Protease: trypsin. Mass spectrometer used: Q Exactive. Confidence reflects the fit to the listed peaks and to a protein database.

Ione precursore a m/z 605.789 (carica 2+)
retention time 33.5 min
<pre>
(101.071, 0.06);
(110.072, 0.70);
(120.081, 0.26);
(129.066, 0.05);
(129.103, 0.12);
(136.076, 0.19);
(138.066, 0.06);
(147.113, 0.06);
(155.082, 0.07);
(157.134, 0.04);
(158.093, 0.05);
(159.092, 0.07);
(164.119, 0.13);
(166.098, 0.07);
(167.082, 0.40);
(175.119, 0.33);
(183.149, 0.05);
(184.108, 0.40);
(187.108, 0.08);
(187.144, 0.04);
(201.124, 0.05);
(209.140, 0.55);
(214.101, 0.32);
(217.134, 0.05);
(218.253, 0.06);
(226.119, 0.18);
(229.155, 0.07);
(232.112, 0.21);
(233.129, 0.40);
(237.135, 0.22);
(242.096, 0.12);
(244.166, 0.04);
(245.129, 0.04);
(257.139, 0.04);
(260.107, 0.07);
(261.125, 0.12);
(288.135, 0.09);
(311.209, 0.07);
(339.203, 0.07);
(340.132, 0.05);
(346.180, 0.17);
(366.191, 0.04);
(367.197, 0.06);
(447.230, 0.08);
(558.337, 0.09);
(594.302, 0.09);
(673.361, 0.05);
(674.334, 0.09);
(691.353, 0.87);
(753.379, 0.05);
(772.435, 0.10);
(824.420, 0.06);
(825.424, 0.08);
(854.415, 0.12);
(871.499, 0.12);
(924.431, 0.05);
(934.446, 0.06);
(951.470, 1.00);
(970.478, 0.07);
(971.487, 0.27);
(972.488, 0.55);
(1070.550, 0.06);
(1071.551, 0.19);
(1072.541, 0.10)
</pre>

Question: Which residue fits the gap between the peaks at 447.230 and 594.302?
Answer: The residue matching the gap of 147.072 is phenylalanine (F), residue mass 147.068.

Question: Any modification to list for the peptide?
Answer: Nope.

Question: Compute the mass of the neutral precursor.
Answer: That works out to 1209.563 Da: (m/z − 1.00728) × 2.

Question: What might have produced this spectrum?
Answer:
* QMPYPFNSAR (99%)

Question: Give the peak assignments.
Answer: 175.119 -> y1; 447.230 -> y4; 594.302 -> y5; 691.353 -> y6; 346.180 -> y6(2+); 854.415 -> y7; 951.470 -> y8; 260.107 -> b2; 158.093 -> y1-17; 934.446 -> y8-17; 242.096 -> b2-18; 340.132 -> b3-17; 101.071 -> a1; 232.112 -> a2; 120.081 -> Imm-F; 136.076 -> Imm-Y

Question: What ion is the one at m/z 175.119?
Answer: It is y1 at m/z 175.119: the last residue (R), charge 1+.

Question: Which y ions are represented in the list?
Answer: y1, y4, y5, y6, y7 and y8.